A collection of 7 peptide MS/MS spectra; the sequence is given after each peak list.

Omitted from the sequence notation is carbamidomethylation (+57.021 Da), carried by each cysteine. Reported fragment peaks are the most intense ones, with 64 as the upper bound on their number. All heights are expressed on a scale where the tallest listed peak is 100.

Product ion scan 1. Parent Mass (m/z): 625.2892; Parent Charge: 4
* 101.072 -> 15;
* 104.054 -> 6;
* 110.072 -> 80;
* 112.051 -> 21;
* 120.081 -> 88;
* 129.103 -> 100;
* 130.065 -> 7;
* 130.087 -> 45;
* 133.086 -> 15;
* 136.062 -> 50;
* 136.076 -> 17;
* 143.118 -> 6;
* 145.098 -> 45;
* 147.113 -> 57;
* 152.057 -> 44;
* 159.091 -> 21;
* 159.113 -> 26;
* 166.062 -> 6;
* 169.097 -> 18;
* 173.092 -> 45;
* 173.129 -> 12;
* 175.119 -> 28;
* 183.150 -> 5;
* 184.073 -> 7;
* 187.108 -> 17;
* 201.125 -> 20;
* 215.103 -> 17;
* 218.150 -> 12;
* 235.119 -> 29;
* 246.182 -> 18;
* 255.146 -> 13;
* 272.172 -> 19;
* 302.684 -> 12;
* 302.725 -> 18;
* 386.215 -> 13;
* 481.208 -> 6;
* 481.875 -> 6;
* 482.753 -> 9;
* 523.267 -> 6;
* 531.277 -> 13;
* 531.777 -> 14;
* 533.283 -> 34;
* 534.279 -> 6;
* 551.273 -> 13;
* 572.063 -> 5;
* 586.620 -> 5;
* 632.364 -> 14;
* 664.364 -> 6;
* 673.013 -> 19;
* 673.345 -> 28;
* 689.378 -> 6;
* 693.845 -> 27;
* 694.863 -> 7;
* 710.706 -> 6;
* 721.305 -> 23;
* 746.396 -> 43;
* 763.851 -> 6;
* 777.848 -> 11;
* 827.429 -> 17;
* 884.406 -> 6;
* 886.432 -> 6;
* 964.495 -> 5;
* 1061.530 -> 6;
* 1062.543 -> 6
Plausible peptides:
1) SRGS[Phospho]SMSSCHRPELVGGVFNPR as its M+1 isotope - 85%
2) something unlisted - 15%
PTMs: phosphorylation on S4
Monoisotopic mass: 2496.1152 Da
Matched intensity: 28%
Cleavages seen: 6 of 21
Order taken from the database: S1-V15, G17-V18
Assigned peaks: 104.054 -> imm M; 110.072 -> imm H; 120.081 -> imm F; 175.119 -> y1; 255.146 -> y2-NH3; 272.172 -> y2; 386.215 -> y3; 533.283 -> y4; 689.378 -> y6; 721.305 -> b13-H3PO4^2; 746.396 -> y7; 777.848 -> b14-H3PO4^2; 884.406 -> b17-H3PO4^2

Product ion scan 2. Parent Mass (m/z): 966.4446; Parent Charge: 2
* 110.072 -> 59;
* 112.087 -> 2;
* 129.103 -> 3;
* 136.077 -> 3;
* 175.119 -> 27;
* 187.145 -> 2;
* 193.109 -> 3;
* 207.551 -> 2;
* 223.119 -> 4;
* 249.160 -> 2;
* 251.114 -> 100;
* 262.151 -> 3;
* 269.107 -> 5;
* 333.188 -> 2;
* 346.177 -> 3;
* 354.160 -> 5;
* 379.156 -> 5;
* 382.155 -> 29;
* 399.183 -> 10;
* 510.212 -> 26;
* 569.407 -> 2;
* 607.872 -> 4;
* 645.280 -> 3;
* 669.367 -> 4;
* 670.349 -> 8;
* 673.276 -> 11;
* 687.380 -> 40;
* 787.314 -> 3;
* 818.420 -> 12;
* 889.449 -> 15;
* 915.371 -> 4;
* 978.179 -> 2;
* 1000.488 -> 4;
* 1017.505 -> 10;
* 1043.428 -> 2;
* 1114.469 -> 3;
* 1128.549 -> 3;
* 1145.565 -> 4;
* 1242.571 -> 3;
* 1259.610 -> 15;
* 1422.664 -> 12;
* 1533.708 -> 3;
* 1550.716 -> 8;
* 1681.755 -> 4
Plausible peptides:
1) [Acetyl]-AHMQYNQQAMPSGLASR - 99%
PTMs: acetylation on the N-terminus
Monoisotopic mass: 1930.8778 Da
Matched intensity: 92%
Cleavages seen: 12 of 16
Taxon: Neurospora crassa
Order taken from the database: A1-H2, P11-L14
Assigned peaks: 110.072 -> imm H; 112.087 -> imm R-NH3; 136.077 -> imm Y; 175.119 -> y1; 223.119 -> a2; 251.114 -> b2; 262.151 -> y2; 269.107 -> int(HM); 333.188 -> y3; 354.160 -> a3; 382.155 -> b3; 510.212 -> b4; 645.280 -> a5; 669.367 -> y7-H2O; 670.349 -> y7-NH3; 673.276 -> b5; 687.380 -> y7; 787.314 -> b6; 818.420 -> y8; 889.449 -> y9; 915.371 -> b7; 1000.488 -> y10-NH3; 1017.505 -> y10; 1043.428 -> b8; 1114.469 -> b9; 1128.549 -> y11-NH3; 1145.565 -> y11; 1242.571 -> y12-NH3; 1259.610 -> y12; 1422.664 -> y13; 1533.708 -> y14-NH3; 1550.716 -> y14; 1681.755 -> y15

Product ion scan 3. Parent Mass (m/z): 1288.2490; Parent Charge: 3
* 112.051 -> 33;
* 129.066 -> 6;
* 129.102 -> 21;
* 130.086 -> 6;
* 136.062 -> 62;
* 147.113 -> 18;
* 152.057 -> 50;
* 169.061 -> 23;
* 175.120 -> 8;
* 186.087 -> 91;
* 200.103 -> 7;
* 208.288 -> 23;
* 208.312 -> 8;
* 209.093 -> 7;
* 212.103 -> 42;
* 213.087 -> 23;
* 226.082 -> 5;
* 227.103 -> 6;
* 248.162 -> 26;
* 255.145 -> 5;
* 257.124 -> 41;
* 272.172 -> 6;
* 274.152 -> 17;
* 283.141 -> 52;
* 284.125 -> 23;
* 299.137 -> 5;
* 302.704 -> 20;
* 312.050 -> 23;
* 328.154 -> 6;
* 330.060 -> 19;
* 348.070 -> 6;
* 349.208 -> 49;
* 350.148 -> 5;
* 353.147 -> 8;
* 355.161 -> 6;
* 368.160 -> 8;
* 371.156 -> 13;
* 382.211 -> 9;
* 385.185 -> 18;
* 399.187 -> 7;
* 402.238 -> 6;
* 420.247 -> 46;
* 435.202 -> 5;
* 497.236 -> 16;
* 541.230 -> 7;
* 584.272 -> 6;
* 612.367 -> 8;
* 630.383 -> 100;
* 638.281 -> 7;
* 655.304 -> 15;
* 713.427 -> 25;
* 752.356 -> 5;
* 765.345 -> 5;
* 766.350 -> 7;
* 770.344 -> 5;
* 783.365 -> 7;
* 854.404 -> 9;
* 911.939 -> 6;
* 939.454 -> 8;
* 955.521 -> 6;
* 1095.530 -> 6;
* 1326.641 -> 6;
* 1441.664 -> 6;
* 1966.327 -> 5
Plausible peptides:
1) GQAQPETAANANAEEPDASSTPNAVDATTNGAT[Phospho]PIATTK - 90%
PTMs: phosphorylation on T33
Monoisotopic mass: 3861.7178 Da
Matched intensity: 70%
Cleavages seen: 14 of 38
Taxon: Neurospora crassa
Order taken from the database: G1-Q2, P5-A8, N10-T21, P22-V25, A27-N30, G31-T33, P34-I35
Assigned peaks: 129.066 -> int(GA); 129.102 -> y1-H2O; 130.086 -> y1-NH3; 147.113 -> y1; 169.061 -> b2-NH3; 186.087 -> b2; 200.103 -> int(QA); 209.093 -> int(PE-H2O); 212.103 -> int(PN); 213.087 -> int(PD); 227.103 -> int(PE); 248.162 -> y2; 257.124 -> b3; 283.141 -> int(PNA); 284.125 -> int(PDA); 328.154 -> int(PET); 349.208 -> y3; 355.161 -> int(QPE); 368.160 -> b4-NH3; 371.156 -> int(PDAS); 382.211 -> int(PNAV); 385.185 -> b4; 399.187 -> int(PETA); 402.238 -> y4-H2O; 420.247 -> y4; 497.236 -> int(PNAVD); 584.272 -> int(PETAAN); 612.367 -> y6-H2O; 630.383 -> y6; 655.304 -> y13-NH3^2; 713.427 -> y7-H3PO4; 765.345 -> b8-H2O; 766.350 -> b8-NH3; 783.365 -> b8; 854.404 -> b9; 911.939 -> y18^2; 939.454 -> y9; 955.521 -> y10-H3PO4; 1326.641 -> y13; 1441.664 -> y14

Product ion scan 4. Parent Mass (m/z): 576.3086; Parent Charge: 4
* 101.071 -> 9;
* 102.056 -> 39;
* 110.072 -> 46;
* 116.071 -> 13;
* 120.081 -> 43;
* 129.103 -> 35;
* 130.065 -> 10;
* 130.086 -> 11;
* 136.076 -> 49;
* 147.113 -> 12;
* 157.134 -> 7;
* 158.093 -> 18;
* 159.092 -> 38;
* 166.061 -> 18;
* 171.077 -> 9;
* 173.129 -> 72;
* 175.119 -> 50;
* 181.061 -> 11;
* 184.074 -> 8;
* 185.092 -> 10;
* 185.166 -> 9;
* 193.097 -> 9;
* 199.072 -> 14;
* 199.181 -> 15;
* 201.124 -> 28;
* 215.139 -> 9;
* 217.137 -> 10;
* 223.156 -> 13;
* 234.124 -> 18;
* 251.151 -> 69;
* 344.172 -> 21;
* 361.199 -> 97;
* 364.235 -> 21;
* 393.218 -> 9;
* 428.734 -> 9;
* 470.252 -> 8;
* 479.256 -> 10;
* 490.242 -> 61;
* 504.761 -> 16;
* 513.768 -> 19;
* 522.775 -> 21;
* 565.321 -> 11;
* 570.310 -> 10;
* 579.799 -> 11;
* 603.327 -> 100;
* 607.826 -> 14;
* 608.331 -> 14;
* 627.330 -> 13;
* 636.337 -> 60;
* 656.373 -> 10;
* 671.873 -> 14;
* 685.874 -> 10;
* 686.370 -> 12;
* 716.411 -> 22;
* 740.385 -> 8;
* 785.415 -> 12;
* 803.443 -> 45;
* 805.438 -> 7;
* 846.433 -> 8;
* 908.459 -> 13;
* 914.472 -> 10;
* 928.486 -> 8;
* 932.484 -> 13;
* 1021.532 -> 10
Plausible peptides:
1) LHLFHHATSLGGVESLIEWR - 99%
PTMs: none
Monoisotopic mass: 2301.2018 Da
Matched intensity: 72%
Cleavages seen: 15 of 19
Taxon: Neurospora crassa
Order taken from the database: L1-H2, F4-H6, L10-G11
Assigned peaks: 102.056 -> imm E; 110.072 -> imm H; 120.081 -> imm F; 158.093 -> y1-NH3; 159.092 -> imm W; 173.129 -> int(SL-CO); 175.119 -> y1; 201.124 -> int(SL); 223.156 -> a2; 251.151 -> b2; 344.172 -> y2-NH3; 361.199 -> y2; 364.235 -> b3; 393.218 -> b6^2; 428.734 -> b7^2; 470.252 -> b8-H2O^2; 479.256 -> b8^2; 490.242 -> y3; 513.768 -> b9-H2O^2; 522.775 -> b9^2; 570.310 -> b10-H2O^2; 603.327 -> y4; 607.826 -> b11^2; 608.331 -> b11^2 13C; 627.330 -> b12-H2O^2; 636.337 -> b12^2; 685.874 -> b13^2; 686.370 -> b13^2 13C; 716.411 -> y5; 785.415 -> b6; 803.443 -> y6; 914.472 -> y7-H2O; 932.484 -> y7

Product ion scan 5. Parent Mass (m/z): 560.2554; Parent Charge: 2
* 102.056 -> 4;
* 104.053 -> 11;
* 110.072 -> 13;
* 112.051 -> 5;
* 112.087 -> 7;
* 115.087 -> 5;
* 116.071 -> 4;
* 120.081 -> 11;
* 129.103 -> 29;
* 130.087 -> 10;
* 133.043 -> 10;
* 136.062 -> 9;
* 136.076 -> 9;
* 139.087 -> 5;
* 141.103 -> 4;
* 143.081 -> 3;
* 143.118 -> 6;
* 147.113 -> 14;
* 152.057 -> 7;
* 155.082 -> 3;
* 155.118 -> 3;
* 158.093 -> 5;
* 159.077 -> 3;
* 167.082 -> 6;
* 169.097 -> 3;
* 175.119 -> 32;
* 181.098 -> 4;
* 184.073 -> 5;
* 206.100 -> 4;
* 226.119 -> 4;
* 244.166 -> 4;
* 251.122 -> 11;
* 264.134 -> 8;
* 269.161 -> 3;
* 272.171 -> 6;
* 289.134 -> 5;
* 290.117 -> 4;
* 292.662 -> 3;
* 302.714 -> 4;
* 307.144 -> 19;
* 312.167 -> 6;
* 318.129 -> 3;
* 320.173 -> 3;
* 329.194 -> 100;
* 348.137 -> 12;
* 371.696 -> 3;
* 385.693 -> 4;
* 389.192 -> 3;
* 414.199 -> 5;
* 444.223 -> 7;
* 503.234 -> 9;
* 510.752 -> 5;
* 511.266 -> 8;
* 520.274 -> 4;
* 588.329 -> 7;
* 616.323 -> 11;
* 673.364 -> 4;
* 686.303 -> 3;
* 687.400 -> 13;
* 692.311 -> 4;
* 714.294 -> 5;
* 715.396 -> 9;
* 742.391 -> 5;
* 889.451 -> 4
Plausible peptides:
1) RYS[Phospho]NLVCK - 99%
PTMs: phosphorylation on S3
Monoisotopic mass: 1118.4944 Da
Matched intensity: 29%
Cleavages seen: 4 of 7
Taxon: Neurospora crassa
Order taken from the database: R1-Y2, S3-L5
Assigned peaks: 112.087 -> imm R-NH3; 129.103 -> y1-H2O; 130.087 -> y1-NH3; 133.043 -> imm C(cam); 136.076 -> imm Y; 147.113 -> y1; 289.134 -> y2-H2O; 290.117 -> y2-NH3; 307.144 -> y2; 320.173 -> b2; 389.192 -> b3-H3PO4; 503.234 -> b4-H3PO4; 511.266 -> precursor-H3PO4^2; 616.323 -> b5-H3PO4; 686.303 -> a5; 714.294 -> b5; 715.396 -> b6-H3PO4

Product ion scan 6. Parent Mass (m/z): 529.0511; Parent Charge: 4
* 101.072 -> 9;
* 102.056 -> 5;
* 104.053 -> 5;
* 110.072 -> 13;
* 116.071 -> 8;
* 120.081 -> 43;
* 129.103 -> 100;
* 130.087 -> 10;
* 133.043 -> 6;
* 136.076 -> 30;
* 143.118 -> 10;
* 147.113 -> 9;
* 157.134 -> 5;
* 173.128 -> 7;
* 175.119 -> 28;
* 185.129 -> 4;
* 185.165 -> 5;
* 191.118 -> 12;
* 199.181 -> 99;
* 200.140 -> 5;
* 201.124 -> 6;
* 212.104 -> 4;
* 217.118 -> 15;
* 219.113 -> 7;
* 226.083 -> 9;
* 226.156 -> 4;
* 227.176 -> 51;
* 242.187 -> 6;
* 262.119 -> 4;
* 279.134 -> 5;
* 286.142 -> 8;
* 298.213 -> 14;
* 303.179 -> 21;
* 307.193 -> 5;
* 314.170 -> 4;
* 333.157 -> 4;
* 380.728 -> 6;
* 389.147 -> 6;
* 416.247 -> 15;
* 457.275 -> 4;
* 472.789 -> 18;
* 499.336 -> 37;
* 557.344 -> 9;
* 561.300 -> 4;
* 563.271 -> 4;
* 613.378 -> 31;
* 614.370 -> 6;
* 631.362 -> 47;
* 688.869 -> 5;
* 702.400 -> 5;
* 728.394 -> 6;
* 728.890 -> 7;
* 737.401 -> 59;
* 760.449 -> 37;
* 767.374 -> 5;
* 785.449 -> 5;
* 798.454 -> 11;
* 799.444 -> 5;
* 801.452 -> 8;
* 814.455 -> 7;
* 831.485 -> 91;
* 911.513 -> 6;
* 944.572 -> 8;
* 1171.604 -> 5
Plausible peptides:
1) LIGDIKPDGHRIPGVIEQR - 99%
PTMs: none
Monoisotopic mass: 2112.1804 Da
Matched intensity: 37%
Cleavages seen: 8 of 18
Taxon: Neurospora crassa
Order taken from the database: G3-I5, G9-I12, P13-E17
Assigned peaks: 101.072 -> imm Q; 102.056 -> imm E; 110.072 -> imm H; 175.119 -> y1; 199.181 -> a2; 227.176 -> b2; 286.142 -> int(IGD); 303.179 -> y2; 563.271 -> int(PDGHR); 631.362 -> y11^2; 688.869 -> y12^2; 728.394 -> y13-H2O^2; 728.890 -> y13-NH3^2; 737.401 -> y13^2; 798.454 -> y7; 801.452 -> y14^2

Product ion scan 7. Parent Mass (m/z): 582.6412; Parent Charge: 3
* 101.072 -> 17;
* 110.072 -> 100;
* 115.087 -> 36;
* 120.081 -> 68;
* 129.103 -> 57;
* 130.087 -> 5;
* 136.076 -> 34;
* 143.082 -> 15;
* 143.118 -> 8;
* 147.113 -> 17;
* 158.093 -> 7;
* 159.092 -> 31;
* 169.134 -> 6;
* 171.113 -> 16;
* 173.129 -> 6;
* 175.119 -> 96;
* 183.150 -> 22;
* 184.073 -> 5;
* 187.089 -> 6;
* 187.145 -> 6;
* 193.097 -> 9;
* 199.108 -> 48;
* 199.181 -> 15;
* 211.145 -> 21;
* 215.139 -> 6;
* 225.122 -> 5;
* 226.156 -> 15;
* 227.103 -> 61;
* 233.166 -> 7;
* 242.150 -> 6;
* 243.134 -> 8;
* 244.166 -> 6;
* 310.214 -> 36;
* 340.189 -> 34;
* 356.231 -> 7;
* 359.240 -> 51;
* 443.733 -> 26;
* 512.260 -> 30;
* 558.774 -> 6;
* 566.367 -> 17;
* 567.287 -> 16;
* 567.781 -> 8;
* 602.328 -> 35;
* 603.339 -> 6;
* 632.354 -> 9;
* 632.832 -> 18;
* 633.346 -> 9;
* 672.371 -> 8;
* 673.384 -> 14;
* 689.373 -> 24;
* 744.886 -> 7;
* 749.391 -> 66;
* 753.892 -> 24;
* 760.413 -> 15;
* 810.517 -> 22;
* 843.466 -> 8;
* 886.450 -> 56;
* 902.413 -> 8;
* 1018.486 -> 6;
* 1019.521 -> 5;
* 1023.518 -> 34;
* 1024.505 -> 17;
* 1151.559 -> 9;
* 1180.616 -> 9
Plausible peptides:
1) AAPELLQHHFQDALR - 99%
PTMs: none
Monoisotopic mass: 1744.9009 Da
Matched intensity: 65%
Cleavages seen: 11 of 14
Taxon: Neurospora crassa
Order taken from the database: Q11-D12, A13-L14
Assigned peaks: 101.072 -> imm Q; 110.072 -> imm H; 115.087 -> a2; 120.081 -> imm F; 143.082 -> b2; 158.093 -> y1-NH3; 175.119 -> y1; 199.108 -> int(PE-CO); 215.139 -> int(EL-CO); 225.122 -> int(EL-H2O); 227.103 -> int(PE); 242.150 -> int(LQ); 243.134 -> int(EL); 340.189 -> int(PEL); 359.240 -> y3; 443.733 -> y7^2; 512.260 -> y8^2; 567.287 -> y9-H2O^2; 567.781 -> y9-NH3^2; 602.328 -> y5; 632.832 -> y10^2; 689.373 -> y11^2; 744.886 -> y12-H2O^2; 749.391 -> y6; 753.892 -> y12^2; 886.450 -> y7; 1023.518 -> y8; 1151.559 -> y9

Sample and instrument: Sample from Neurospora crassa. The proteins had been digested by trypsin. Spectra were acquired on Q Exactive.